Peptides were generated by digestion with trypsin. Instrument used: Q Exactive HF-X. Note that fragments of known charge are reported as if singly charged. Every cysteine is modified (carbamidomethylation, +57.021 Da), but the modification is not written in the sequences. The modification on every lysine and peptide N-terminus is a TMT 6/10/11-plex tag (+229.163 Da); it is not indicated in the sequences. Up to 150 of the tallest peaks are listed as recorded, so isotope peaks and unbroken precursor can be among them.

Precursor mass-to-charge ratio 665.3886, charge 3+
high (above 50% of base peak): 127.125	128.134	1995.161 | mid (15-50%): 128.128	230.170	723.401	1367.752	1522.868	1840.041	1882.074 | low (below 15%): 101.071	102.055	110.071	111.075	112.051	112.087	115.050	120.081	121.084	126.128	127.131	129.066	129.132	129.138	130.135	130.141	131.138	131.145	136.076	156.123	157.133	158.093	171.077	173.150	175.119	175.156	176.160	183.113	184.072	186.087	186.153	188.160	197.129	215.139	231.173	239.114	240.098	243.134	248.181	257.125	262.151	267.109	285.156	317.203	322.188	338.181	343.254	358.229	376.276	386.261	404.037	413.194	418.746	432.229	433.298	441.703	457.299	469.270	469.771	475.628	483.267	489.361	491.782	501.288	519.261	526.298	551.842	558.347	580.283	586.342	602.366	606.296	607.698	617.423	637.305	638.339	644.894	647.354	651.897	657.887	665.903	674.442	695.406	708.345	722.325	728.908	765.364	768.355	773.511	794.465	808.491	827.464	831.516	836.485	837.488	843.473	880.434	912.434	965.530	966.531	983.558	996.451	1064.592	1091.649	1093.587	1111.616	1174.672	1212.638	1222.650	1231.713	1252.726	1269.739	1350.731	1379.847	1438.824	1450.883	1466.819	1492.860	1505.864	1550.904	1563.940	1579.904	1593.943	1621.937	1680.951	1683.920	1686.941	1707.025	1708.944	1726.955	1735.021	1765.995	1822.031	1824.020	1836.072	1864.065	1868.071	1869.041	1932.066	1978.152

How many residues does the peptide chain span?
13 residues long.

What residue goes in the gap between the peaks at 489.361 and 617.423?
The gap comes to 128.062. The residue that fits is glutamine (Q), residue mass 128.059.

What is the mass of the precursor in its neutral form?
It comes to 1993.144 Da, via (m/z − 1.00728) × 3.

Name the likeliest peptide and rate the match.
* QVEHLEQQVGQLK, probability 0.99

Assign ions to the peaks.
376.276 y1 +K; 489.361 y2 +L; 617.423 y3 +Q; 674.442 y4 +G; 773.511 y5 +V; 358.229 b1 +Q; 457.299 b2 +V; 586.342 b3 +E; 723.401 b4 +H; 836.485 b5 +L; 418.746 b5++; 965.530 b6 +E; 483.267 b6++; 1093.587 b7 +Q; 558.347 a3; 695.406 a4; 808.491 a5; 101.071 Imm-Q; 102.055 Imm-E; 110.071 Imm-H; 230.170 tag ion; 126.128 reporter; 127.125 reporter; 127.131 reporter; 128.128 reporter; 128.134 reporter; 129.132 reporter; 129.138 reporter; 130.135 reporter; 130.141 reporter; 131.138 reporter; 131.145 reporter; 111.075 Imm-H 13C; 231.173 tag ion 13C

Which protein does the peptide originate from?
Involucrin (IVL, P07476), residues 419 to 431.

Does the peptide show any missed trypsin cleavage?
Missed cleavages: none.

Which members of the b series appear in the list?
b1, b2, b3, b4, b5, b6 and b7.

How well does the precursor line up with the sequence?
The calculated m/z comes out at 665.3860, for an error of +3.9 ppm.